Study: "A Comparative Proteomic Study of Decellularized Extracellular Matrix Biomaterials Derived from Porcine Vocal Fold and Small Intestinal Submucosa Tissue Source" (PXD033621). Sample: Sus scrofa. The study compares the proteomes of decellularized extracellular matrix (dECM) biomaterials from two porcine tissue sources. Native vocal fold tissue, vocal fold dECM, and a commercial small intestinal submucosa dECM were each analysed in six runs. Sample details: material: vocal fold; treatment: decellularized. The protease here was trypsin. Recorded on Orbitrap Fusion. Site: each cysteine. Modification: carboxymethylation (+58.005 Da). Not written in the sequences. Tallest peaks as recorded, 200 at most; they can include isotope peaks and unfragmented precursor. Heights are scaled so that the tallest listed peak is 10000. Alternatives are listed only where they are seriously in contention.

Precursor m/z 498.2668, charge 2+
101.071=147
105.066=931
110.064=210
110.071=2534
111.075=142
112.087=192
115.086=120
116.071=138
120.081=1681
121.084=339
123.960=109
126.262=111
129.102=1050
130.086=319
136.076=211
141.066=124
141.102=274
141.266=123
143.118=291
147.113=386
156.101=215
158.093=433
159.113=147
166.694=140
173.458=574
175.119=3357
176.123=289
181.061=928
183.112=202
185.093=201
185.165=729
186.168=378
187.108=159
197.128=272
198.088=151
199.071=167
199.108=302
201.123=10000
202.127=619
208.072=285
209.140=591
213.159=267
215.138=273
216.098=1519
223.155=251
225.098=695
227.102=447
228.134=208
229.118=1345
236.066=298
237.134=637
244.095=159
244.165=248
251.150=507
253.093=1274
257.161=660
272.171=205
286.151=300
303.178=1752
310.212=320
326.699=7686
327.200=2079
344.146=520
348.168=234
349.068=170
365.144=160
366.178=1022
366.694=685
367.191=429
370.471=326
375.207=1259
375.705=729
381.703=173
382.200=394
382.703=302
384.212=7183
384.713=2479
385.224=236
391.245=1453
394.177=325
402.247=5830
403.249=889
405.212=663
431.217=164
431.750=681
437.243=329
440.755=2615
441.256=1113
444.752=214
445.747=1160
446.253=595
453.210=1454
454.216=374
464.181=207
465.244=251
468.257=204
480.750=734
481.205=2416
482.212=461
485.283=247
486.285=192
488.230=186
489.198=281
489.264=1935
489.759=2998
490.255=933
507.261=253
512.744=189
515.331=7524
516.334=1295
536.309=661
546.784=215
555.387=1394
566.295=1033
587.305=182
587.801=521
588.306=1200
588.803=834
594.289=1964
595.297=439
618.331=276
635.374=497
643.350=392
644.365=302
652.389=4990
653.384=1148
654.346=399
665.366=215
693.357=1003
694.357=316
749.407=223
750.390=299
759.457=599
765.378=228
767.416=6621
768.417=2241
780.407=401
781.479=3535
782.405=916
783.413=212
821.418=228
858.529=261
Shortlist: {"DIDHLVQR": "99%"}
Modified residues: none | Chemical formula: C42H70N14O14 | Monoisotopic mass: 994.5196 Da | Mass error: -0.5 ppm | Backbone bonds with an ion: 7 of 7 | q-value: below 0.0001 | Source protein: Lectin, mannose binding 1 (LMAN1, F1SMS8) | Position in protein: 457-464 | Species: Sus scrofa | Order not fixed by the main ion series: none
Matched peaks: imm. Q (101.071); imm. H (110.071); imm. H+i (111.075); imm. R-NH3 (112.087); y1-NH3 (158.093); y1 (175.119); y1+i (176.123); internal-LV-CO (185.165); a2 (201.123); a2+i (202.127); internal-LV (213.159); internal-HL-CO (223.155); internal-DH-CO (225.098); internal-VQ (228.134); b2 (229.118); internal-HL (251.150); internal-DH (253.093); y2-NH3 (286.151); y2 (303.178); y5^2 (326.699); y5^2+i (327.200); b3 (344.146); internal-IDH (366.178); y6-H2O^2 (375.207); y6-H2O^2+i (375.705); y6^2 (384.212); y6^2+i (384.713); y3-NH3 (385.224); y3 (402.247); y3+i (403.249); y7-H2O^2 (431.750); y7^2 (440.755); y7^2+i (441.256); a4 (453.210); a4+i (454.216); internal-DHLV (465.244); b4 (481.205); b4+i (482.212); p-H2O^2 (489.264); p-NH3^2 (489.759); y4 (515.331); y4+i (516.334); a5 (566.295); b5 (594.289); b5+i (595.297); y5 (652.389); a6 (665.366); b6 (693.357); b6+i (694.357); y6-H2O (749.407); y6-NH3 (750.390); y6 (767.416); y6+i (768.417); b7 (821.418)